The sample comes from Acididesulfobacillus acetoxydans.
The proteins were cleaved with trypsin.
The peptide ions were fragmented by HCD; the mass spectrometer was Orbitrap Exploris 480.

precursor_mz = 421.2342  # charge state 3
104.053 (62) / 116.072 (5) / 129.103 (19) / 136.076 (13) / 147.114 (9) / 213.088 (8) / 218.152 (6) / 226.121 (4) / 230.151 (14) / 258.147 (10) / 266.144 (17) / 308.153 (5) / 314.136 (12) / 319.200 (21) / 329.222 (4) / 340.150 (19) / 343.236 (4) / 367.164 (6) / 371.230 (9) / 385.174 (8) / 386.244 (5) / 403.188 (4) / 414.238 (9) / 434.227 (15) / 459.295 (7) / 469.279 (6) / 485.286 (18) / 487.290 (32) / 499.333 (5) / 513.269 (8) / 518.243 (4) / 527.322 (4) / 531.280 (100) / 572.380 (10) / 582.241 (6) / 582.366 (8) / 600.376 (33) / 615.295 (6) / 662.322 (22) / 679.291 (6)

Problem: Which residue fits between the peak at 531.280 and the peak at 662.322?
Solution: Gap 131.042: methionine (M), residue mass 131.040.

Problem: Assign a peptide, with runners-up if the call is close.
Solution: TKSGIIMPDTAK
Estimated probability: 0.99

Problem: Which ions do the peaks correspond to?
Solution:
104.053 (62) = imm. M / 116.072 (5) = ? / 129.103 (19) = y1-H2O / 136.076 (13) = ? / 147.114 (9) = y1 / 213.088 (8) = int. PD / 218.152 (6) = y2 / 226.121 (4) = ? / 230.151 (14) = b2 / 258.147 (10) = int. SGI / 266.144 (17) = y5²⁺ / 308.153 (5) = ? / 314.136 (12) = int. PDT / 319.200 (21) = y3 / 329.222 (4) = ? / 340.150 (19) = ? / 343.236 (4) = ? / 367.164 (6) = ? / 371.230 (9) = int. SGII / 385.174 (8) = int. PDTA / 386.244 (5) = int. KSGI / 403.188 (4) = ? / 414.238 (9) = ? / 434.227 (15) = y4 / 459.295 (7) = a5 / 469.279 (6) = b5-H2O / 485.286 (18) = ? / 487.290 (32) = b5 / 499.333 (5) = ? / 513.269 (8) = y5-H2O / 518.243 (4) = ? / 527.322 (4) = ? / 531.280 (100) = y5 / 572.380 (10) = a6 / 582.241 (6) = ? / 582.366 (8) = b6-H2O / 600.376 (33) = b6 / 615.295 (6) = ? / 662.322 (22) = y6 / 679.291 (6) = ?